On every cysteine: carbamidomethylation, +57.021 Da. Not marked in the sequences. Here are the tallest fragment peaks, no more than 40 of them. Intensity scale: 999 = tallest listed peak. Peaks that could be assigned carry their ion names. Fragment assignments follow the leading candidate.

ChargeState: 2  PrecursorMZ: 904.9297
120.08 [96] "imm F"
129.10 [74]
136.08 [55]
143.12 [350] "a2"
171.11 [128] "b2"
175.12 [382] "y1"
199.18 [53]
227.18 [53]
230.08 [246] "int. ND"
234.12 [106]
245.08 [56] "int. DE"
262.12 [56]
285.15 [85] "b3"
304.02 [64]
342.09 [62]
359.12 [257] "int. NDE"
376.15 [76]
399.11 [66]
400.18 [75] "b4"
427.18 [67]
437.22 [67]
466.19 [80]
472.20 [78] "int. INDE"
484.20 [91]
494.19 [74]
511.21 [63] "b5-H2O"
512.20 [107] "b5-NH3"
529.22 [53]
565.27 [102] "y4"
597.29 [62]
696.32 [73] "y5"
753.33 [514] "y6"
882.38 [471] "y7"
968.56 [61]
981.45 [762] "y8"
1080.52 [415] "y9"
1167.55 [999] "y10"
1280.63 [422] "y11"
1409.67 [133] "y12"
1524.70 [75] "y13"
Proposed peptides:
1) GINDELSVVEGMQFDR	99%
Modifications: none
Monoisotopic mass: 1807.8411 Da
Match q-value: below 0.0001
Protein's organism: Helicobacter cinaedi
Order not fixed by the main ion series: G1-I2, Q13-D15

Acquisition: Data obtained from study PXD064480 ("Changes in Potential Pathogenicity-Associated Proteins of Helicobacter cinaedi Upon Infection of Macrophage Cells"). The sample material stems from Helicobacter cinaedi CCUG 18818 = ATCC BAA-847. The sample: strain: ATCC BAA-847. The peptides result from digestion with trypsin. Mass spectrometer: Q Exactive HF.